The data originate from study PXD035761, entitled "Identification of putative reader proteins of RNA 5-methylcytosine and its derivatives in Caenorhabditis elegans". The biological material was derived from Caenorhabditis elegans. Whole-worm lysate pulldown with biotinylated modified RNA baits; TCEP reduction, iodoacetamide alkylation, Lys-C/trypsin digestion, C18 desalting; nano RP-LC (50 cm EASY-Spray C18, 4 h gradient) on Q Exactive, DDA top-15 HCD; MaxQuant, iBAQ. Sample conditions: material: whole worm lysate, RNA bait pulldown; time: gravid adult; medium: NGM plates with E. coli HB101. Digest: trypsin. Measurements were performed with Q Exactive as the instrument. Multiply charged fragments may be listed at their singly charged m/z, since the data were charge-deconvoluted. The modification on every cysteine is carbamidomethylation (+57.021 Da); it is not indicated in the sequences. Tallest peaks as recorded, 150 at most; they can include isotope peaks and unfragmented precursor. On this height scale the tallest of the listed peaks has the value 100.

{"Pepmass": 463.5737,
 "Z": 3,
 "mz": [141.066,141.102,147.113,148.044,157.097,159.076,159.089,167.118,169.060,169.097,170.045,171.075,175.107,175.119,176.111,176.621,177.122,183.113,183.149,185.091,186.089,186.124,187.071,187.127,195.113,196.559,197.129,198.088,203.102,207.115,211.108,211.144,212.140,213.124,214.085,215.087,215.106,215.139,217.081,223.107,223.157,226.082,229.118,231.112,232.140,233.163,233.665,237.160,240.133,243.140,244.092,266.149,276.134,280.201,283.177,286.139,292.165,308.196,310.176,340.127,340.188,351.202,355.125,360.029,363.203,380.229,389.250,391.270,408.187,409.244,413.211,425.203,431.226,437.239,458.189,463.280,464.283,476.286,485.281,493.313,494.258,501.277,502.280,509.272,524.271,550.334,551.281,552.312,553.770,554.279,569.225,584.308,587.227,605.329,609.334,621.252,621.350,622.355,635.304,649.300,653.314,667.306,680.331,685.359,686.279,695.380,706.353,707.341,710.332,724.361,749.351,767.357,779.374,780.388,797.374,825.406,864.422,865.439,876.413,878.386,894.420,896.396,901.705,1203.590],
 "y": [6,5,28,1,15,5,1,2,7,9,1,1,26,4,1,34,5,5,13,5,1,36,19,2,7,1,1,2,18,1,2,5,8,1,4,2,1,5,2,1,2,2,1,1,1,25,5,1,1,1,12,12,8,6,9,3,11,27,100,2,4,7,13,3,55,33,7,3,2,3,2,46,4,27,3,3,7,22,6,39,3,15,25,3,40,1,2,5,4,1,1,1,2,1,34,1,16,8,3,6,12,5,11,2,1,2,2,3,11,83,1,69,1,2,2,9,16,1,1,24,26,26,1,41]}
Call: GKPPIEGGEVDYK [almost certain, 99%]
Modifications: none
Elemental formula: C62H97N15O21
Theoretical neutral mass: 1387.6983 Da
Mass error: +0.7 ppm
Explained intensity: 58%
Backbone bonds with an ion: 11 of 12
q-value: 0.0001
Stretches of unproven order: G1-K2
Identified fragments: 147.113 y1, 159.076 int EG-CO, 167.118 int PP-CO, 169.060 int EG-H2O, 169.097 b2-NH3, 183.149 int PI-CO, 186.124 b2, 187.071 int EG, 187.127 b2 13C, 195.113 int PP, 211.108 int EV-H2O, 211.144 int PI, 226.082 int EGG-H2O, 229.118 int EV, 244.092 int EGG, 266.149 b3-NH3, 283.177 b3, 286.139 int GEV, 292.165 y2-H2O, 308.196 int PPI, 310.176 y2, 340.188 b7(2+), 363.203 b4-NH3, 380.229 b4, 425.203 y3, 437.239 int PPIE, 476.286 b5-NH3, 493.313 b5, 494.258 int PPIEG, 524.271 y4, 551.281 int PPIEGG, 553.770 y10(2+), 605.329 b6-NH3, 635.304 y5-H2O, 653.314 y5, 710.332 y6, 749.351 y7-H2O, 767.357 y7, 865.439 b9, 878.386 y8-H2O, 896.396 y8, 1203.590 y11